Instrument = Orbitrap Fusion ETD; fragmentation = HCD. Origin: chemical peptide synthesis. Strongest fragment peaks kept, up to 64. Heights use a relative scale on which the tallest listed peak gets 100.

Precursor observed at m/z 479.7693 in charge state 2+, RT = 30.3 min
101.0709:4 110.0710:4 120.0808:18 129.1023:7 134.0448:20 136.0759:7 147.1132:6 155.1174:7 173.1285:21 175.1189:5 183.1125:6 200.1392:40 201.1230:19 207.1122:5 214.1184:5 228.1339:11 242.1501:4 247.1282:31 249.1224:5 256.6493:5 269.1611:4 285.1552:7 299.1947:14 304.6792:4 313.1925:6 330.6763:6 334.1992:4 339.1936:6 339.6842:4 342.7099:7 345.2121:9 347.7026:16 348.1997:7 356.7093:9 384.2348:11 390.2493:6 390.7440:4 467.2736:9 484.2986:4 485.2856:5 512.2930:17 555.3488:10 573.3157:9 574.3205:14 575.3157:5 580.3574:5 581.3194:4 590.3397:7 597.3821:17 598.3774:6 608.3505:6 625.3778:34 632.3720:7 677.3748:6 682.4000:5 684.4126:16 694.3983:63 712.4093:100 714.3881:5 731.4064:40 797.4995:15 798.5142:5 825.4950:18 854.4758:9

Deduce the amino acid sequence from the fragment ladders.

Precursor neutral mass is 957.524 Da (m/z 479.7693, charge state 2+).

Series: y; read from: C-terminus; start: water plus a proton (19.018):
y1 134.0448: +115.0270 = D
y2 247.1282: +113.0834 = L/I
y 731.4064: +484.2782 = an unassigned stretch
Final y -> MH+: 227.12 = a gap, perhaps A + R, or L/I + N, or Q + V

b ions read from the N-terminal end; the starting point is a proton (1.007):
b2 228.1339: +227.1266 = a gap, perhaps A + R, or L/I + N, or Q + V
b3 384.2348: +156.1009 = R
b4 512.2930: +128.0582 = Q
b5 625.3778: +113.0848 = L/I
b6 712.4093: +87.0315 = S
b7 825.4950: +113.0857 = L/I
Last b ion to MH+ minus water: 115.03 = D

What the steps support is {227.1266}RQLSLD; they leave the rest open. I and L are not distinguished.

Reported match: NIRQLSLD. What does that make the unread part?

- NI: calculated 227.127, observed 227.1266
Total: 957.524 Da calculated, 957.524 Da from the precursor.

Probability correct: 99%
Matched peaks: 134.04 y1 | 247.13 y2 | 731.41 y6 | 228.13 b2 | 384.23 b3 | 512.29 b4 | 256.65 b4^2 | 625.38 b5 | 313.19 b5^2 | 712.41 b6 | 356.71 b6^2 | 825.50 b7 | 608.35 b5-17 | 304.68 b5-17^2 | 694.40 b6-18 | 347.70 b6-18^2 | 348.20 b6-17^2 | 200.14 a2 | 484.30 a4 | 597.38 a5 | 684.41 a6 | 797.50 a7 | 173.13 internal-LS-28 | 183.11 internal-LS-18 | 201.12 internal-LS | 242.15 internal-QL | 485.29 internal-RQLS | 101.07 Q immonium | 598.38 a5 iso1 | 798.51 a7 iso1